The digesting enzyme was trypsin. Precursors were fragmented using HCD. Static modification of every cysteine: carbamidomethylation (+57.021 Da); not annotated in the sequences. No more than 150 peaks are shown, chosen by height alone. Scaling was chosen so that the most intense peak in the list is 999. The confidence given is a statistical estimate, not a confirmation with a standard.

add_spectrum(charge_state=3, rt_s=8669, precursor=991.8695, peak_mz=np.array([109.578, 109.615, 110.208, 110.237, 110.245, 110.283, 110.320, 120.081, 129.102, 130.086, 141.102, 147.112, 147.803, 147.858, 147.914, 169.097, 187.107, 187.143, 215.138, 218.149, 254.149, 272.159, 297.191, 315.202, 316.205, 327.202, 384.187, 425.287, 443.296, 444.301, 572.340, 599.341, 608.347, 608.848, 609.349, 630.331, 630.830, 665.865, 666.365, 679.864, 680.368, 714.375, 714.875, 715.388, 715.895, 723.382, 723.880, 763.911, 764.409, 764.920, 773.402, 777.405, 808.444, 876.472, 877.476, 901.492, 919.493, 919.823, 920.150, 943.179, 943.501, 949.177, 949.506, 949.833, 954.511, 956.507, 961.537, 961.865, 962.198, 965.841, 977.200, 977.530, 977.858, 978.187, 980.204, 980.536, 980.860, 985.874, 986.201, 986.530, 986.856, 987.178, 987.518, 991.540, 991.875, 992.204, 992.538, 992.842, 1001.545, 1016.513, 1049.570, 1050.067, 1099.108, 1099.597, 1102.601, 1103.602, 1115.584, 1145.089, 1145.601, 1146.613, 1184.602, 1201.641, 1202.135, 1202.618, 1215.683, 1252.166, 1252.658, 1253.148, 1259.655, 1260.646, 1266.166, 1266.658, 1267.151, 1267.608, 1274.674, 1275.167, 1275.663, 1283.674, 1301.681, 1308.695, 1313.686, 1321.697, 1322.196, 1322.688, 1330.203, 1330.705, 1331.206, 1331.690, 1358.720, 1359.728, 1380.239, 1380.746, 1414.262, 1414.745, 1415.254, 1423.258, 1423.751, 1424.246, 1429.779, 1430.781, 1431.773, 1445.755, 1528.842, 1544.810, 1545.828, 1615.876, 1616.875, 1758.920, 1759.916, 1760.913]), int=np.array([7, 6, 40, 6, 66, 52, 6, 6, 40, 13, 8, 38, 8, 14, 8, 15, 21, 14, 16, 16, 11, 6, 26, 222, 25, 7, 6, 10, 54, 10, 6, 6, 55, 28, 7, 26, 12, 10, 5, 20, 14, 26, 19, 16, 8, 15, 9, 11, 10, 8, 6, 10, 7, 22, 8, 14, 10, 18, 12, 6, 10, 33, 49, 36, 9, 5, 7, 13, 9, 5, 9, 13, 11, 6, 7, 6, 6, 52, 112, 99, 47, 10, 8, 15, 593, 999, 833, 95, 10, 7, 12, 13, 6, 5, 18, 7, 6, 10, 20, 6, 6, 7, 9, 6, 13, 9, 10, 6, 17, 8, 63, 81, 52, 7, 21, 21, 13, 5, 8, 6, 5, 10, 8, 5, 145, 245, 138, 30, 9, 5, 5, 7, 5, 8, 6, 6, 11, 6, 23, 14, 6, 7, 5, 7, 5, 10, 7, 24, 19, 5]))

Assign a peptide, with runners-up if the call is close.
1. LTGMAFRVPTANVSVVDLTCRLEKPAK 99%

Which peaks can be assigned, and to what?
y2^2+ 109.578 | immonium F 120.081 | y1-H2O 129.102 | y1-NH3 130.086 | int PA-CO 141.102 | y1 147.112 | int PA 169.097 | int VS 187.107 | a2 187.143 | b2 215.138 | y2 218.149 | b3-H2O 254.149 | b3 272.159 | y3-H2O 297.191 | y3 315.202 | y3 iso1 316.205 | int PTAN 384.187 | y4-H2O 425.287 | y4 443.296 | y4 iso1 444.301 | y5 572.340 | y10-H2O^2+ 599.341 | y10^2+ 608.347 | y10^2+ iso1 608.848 | y10^2+ iso2 609.349 | b12^2+ 630.331 | b12^2+ iso1 630.830 | y11^2+ 665.865 | y11^2+ iso1 666.365 | b13^2+ 679.864 | b13^2+ iso1 680.368 | b14-H2O^2+ 714.375 | b14-H2O^2+ iso1 714.875 | y12^2+ 715.388 | y12^2+ iso1 715.895 | b14^2+ 723.382 | b14^2+ iso1 723.880 | b15-H2O^2+ 763.911 | b15-H2O^2+ iso1 764.409 | b7 777.405 | y14^2+ 808.444 | b8 876.472 | b8 iso1 877.476 | b9-NH3 956.507 | prec-H2O^3+ 985.874 | prec-NH3^3+ 986.201 | prec-NH3^3+ iso1 986.530 | prec-NH3^3+ iso2 986.856 | prec^3+ 991.875 | prec^3+ iso1 992.204 | prec^3+ iso2 992.538 | y8 1001.545 | y19^2+ 1049.570 | y19^2+ iso1 1050.067 | y20^2+ 1099.108 | y9 1102.601 | y9 iso1 1103.602 | b21^2+ 1145.089 | b11 1145.601 | b11 iso1 1146.613 | b22^2+ 1201.641 | b22^2+ iso1 1202.135 | y10 1215.683 | b12 1259.655 | b23^2+ 1266.166 | b23^2+ iso1 1266.658 | b23^2+ iso2 1267.151 | y11-NH3 1313.686 | b24-NH3^2+ 1321.697 | b24-NH3^2+ iso1 1322.196 | b24-NH3^2+ iso2 1322.688 | b24^2+ 1330.203 | b24^2+ iso1 1330.705 | b24^2+ iso2 1331.206 | b13 1358.720 | b13 iso1 1359.728 | y25^2+ 1380.239 | y25^2+ iso1 1380.746 | b26^2+ 1414.262 | y12 1429.779 | y12 iso1 1430.781 | y12 iso2 1431.773 | b14 1445.755 | y13 1528.842 | b15 1544.810 | y14 1615.876 | y14 iso1 1616.875 | b17 1758.920 | b17 iso1 1759.916 | b17 iso2 1760.913

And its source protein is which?
Glyceraldehyde-3-phosphate dehydrogenase (GAPDH, P04406), residues 228 to 254.

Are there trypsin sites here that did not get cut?
Number missed: 2, directly after R7 and R21.